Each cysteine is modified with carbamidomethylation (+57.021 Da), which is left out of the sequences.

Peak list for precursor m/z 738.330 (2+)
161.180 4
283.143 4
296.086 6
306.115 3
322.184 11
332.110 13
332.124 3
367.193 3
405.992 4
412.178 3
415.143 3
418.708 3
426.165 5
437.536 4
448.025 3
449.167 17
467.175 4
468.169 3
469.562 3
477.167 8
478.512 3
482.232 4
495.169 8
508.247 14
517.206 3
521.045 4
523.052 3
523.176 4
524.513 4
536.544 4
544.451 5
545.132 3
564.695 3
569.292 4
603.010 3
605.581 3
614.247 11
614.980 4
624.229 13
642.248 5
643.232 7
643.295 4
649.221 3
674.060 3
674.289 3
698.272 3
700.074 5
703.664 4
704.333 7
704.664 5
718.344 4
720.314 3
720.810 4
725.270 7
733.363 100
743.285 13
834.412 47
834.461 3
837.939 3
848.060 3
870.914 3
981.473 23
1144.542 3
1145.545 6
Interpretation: ESDYFTPQGEFR
Match confidence: 0.99
Formula: C66H90N16O23
Bonds covered: 6 of 11
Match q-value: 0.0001
Species: Homo sapiens
Measured neutral mass: 1474.645 Da
Order not fixed by the main ion series: E1-D3, P7-Q8, G9-E10, F11-R12
Matched peaks:
- y2, 322.18
- b3, 332.11
- internal PQGE, 412.18
- internal DYF, 426.17
- a4, 467.18
- b4-H2O, 477.17
- y8-H2O 2+, 482.23
- b4, 495.17
- y4, 508.25
- a5, 614.25
- b5-H2O, 624.23
- b5, 642.25
- b6-H2O, 725.27
- y6, 733.36
- b6, 743.29
- y7, 834.41
- y8, 981.47
- y9, 1144.54

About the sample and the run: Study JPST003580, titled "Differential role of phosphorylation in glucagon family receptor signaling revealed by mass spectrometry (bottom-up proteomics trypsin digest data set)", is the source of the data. organism=Homo sapiens. The sample: strain: FreeStyle 293-F; material: cells; treatment: GIP (1-42); dose: 1 µM; time: 10 min. Enzyme: trypsin.